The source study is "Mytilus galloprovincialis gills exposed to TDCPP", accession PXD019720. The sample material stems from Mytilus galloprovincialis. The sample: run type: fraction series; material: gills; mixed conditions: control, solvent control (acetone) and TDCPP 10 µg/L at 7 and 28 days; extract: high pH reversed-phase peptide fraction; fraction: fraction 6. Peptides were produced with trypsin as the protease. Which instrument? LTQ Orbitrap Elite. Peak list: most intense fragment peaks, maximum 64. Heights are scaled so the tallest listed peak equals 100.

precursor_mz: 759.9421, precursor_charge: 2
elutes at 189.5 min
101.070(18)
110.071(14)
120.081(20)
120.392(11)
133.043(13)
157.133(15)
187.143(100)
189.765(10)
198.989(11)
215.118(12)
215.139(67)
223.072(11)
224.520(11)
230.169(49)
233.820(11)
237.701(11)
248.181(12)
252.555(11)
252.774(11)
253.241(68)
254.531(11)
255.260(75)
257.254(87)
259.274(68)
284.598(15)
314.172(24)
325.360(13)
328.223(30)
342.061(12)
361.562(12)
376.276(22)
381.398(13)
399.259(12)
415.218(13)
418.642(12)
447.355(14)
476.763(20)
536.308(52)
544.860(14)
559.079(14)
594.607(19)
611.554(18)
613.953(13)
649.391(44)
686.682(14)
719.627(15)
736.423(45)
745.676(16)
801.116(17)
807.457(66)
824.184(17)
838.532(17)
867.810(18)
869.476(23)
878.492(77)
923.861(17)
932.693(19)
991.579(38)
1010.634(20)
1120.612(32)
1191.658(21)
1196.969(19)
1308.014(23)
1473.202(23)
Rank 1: TILAEIAASLC(cam)K(tmt) (prob. 99%)
Monoisotopic mass: 1517.8690 Da | Mass error: +0.4 ppm | Explained intensity: 42% | Bonds covered: 10 of 11 | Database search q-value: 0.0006 | Source protein: Uncharacterized protein (MGAL_10B005637, A0A8B6FYG0) | Position in protein: 617-628 | Organism: Mytilus galloprovincialis | Observed mass: 1517.870 Da
Explained peaks: 133.043 is Imm-C(cam), 187.143 is a2, 215.139 is b2, 230.169 is whole tag, 314.172 is internal-LAE, 328.223 is b3, 376.276 is y1, 399.259 is b4, 536.308 is y2, 649.391 is y3, 736.423 is y4, 807.457 is y5, 878.492 is y6, 991.579 is y7, 1120.612 is y8, 1191.658 is y9